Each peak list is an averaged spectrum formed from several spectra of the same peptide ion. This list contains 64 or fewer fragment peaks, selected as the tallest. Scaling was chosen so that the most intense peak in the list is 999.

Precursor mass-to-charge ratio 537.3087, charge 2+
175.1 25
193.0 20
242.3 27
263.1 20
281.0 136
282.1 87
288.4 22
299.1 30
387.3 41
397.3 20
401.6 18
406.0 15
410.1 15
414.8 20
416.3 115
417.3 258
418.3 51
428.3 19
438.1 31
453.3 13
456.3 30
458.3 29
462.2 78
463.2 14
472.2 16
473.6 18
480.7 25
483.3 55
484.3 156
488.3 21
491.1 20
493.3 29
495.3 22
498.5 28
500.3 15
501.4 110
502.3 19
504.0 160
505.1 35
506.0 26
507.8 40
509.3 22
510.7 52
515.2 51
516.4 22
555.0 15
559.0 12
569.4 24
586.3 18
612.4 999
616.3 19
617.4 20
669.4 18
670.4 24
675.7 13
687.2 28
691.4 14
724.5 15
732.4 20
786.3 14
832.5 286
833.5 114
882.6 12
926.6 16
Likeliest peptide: QLGYPGAVLR
Confidence: 99%
Modifications: none; Molecular formula: C49H80N14O13; Monoisotopic mass: 1072.6029 Da; Matched intensity: 48%; Protein: tRNA (cytidine(34)-2'-O)-methyltransferase (trmL, P0AGJ7); Location: 147-156; Order taken from the database: Q1-L2, P5-G6, V8-L9
Annotated peaks: 612.4 is y6 | 832.5 is y8 | 281.0 is b3-H2O | 833.5 is y8 iso1 | 462.2 is b4 | 387.3 is y3 | 299.1 is b3 | 458.3 is y4 | 687.2 is b7 | 175.1 is y1 | 670.4 is b7-NH3 | 616.3 is b6 | 463.2 is b4 iso1

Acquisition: The sample is from Escherichia coli. Fragmentation was done with CID. Fragment masses are of low resolution, good to about 0.5 m/z.